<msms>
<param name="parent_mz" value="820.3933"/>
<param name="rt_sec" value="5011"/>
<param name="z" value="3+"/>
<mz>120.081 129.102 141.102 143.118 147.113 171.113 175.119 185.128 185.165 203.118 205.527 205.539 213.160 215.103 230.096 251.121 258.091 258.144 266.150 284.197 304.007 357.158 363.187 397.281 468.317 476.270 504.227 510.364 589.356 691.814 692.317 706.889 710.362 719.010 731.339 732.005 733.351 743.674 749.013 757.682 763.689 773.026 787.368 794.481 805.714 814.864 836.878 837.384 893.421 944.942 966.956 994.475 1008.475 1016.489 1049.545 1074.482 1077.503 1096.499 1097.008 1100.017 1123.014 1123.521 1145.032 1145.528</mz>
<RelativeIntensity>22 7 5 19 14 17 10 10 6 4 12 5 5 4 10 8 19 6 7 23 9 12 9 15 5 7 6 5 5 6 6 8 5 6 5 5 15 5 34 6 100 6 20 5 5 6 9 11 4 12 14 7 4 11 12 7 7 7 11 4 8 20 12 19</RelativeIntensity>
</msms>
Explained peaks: y1 (175.119), y5 (710.362), y13^2+ (836.878), y14^2+ (893.421), y15^2+ (966.956), y16^2+ (1016.489), y17^2+ (1096.499), y17^3+ (731.339), y18^2+ (1145.032), y18^3+ (763.689), y19^3+ (787.368), b2 (171.113), a2 (143.118), int. PC[Carbamidomethyl]V (357.158), int. PC[Carbamidomethyl]VF (504.227), imm(F) (120.081), y13^2+ isotope (837.384), y17^2+ isotope (1097.008), y18^2+ isotope (1145.528)
Candidates, best first:
1. VAPC[Carbamidomethyl]VFIPC[Carbamidomethyl]TQVPLEVYLC[Carbamidomethyl]R plus a calcium ion in place of two protons (+37.947 Da), site not determined (tentative)
Measured neutral mass: 2458.158 Da

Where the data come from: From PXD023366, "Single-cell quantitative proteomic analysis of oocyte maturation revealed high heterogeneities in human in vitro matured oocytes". Sample origin: Homo sapiens. The sample: material: oocyte (single cell); time: metaphase II; treatment: in vitro maturation. For digestion, trypsin was used. The measurements used Q Exactive HF as the mass spectrometer and HCD for fragmentation.